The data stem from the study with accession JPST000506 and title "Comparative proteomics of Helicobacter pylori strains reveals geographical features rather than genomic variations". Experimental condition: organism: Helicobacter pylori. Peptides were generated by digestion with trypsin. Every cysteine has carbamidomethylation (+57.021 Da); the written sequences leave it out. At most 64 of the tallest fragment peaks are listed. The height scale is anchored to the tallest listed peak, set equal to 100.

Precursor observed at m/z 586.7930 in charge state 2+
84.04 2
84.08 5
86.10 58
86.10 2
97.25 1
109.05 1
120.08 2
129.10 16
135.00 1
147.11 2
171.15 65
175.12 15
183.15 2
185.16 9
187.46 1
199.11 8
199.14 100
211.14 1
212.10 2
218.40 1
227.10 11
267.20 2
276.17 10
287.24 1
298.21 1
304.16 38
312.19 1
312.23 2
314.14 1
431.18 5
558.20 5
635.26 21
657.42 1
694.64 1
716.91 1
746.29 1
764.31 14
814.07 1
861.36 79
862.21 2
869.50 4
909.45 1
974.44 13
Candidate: VVLPESEDER
Match confidence: 0.99
Lower-ranked matches: -
Mods: none | Chemical formula: C49H81N13O20 | Precursor error: -0.5 ppm | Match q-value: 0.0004
Peak assignments:
84.04 2 Imm-E-H2O
84.08 5 none
86.10 58 Imm-L/I
86.10 2 none
97.25 1 none
109.05 1 none
120.08 2 none
129.10 16 none
135.00 1 none
147.11 2 none
171.15 65 a2
175.12 15 y1
183.15 2 int LP-CO
185.16 9 none
187.46 1 none
199.11 8 int PE-CO
199.14 100 b2
211.14 1 int LP
212.10 2 none
218.40 1 none
227.10 11 int PE
267.20 2 none
276.17 10 none
287.24 1 none
298.21 1 none
304.16 38 y2
312.19 1 none
312.23 2 b3
314.14 1 none
431.18 5 y7++
558.20 5 int PESED
635.26 21 y5
657.42 1 none
694.64 1 none
716.91 1 none
746.29 1 y6-H2O
764.31 14 y6
814.07 1 none
861.36 79 y7
862.21 2 none
869.50 4 none
909.45 1 none
974.44 13 y8